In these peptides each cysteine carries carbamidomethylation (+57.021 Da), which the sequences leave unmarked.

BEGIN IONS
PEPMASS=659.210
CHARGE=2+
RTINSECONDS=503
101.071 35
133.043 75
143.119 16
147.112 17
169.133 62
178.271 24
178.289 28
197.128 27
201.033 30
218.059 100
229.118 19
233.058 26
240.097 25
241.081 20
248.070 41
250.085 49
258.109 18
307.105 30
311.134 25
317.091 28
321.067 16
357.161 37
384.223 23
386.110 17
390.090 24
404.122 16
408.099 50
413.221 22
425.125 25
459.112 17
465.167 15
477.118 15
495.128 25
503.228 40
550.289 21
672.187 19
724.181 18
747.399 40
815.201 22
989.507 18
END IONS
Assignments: Imm-C(cam) (133.043) | b2 (248.070) | y2 (250.085) | y3 (307.105) | internal CPV (357.161) | b3-H2O (390.090) | b3 (408.099) | b4-H2O (477.118) | b4 (495.128) | y5 (503.228) | b6 (815.201)
Sequence: SCCSCCPVGCA (99%)
Chemical formula: C46H76N16O19S5 | Share of listed intensity explained: 35% | Bonds covered: 6 of 10 | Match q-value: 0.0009 | Measured neutral mass: 1316.405 Da | Termini: one end was not made by the enzyme

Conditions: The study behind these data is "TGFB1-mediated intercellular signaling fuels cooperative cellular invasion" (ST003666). Origin (species): Homo sapiens. The study asks how leader and follower cell subpopulations, isolated from a collectively invading cancer cell population by image-guided selection (SaGA), communicate during cooperative invasion. Conditioned media from the two subpopulations were compared by label-free proteomics to define differences in their secreted proteins. Sample details: material: conditioned medium; strain: leader subpopulation. The proteins had been digested by trypsin. The instrument in this experiment was Thermo Orbitrap Fusion Lumos Tribrid; ions were fragmented by HCD.